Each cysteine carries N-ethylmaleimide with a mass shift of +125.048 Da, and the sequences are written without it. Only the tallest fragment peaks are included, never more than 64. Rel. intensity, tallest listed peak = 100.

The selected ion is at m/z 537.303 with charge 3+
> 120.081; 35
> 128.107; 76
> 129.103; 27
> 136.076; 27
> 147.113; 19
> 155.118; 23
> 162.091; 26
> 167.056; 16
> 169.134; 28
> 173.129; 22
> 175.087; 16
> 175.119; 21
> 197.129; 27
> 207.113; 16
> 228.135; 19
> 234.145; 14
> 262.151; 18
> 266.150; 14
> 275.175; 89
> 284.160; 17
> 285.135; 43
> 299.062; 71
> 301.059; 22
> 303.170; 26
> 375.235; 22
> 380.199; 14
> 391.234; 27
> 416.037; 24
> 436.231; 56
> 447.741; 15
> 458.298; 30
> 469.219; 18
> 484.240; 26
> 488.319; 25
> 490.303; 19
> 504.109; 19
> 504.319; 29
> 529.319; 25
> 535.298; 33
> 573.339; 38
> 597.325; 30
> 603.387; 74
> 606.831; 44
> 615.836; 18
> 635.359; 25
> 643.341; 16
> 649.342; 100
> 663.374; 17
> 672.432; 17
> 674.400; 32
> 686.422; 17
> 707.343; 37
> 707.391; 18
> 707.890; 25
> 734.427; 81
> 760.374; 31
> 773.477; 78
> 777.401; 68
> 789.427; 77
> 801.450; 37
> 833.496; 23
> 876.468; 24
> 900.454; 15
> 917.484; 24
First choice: VPPPVIMVQNVNFR (very strong)
Mods: none
Elemental formula: C74H120N20O18S
Calculated mass: 1608.8810 Da
Share of listed intensity explained: 36%
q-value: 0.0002
Fragment assignments:
175.119 → y1
436.231 → y3
535.298 → y4
649.342 → y5
777.401 → y6
876.468 → y7
707.391 → y12(2+)
197.129 → b2
391.234 → b4
490.303 → b5
603.387 → b6
734.427 → b7
833.496 → b8
760.374 → y6-NH3
169.134 → a2
504.319 → internal-PPPVI
635.359 → internal-PPPVIM
120.081 → imm(F)
707.890 → y12(2+)+i

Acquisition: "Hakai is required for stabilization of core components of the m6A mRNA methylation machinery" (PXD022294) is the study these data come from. The biological material was derived from Drosophila melanogaster. The study asks how the E3 ubiquitin ligase Hakai contributes to the m6A mRNA methyltransferase complex in Drosophila S2R+ cells. Proteome analyses compared Hakai-depleted cells with lacZ dsRNA control cells using SILAC forward and reverse label swaps, and label-free proteomes were acquired for control knockdowns. Recorded for this sample: strain: S2R+; material: cells; silac mix: Hakai knockdown (heavy) vs lacZ control knockdown (light), forward. Enzyme used for proteolysis: trypsin. Instrument: Q Exactive Plus (fragmentation by HCD).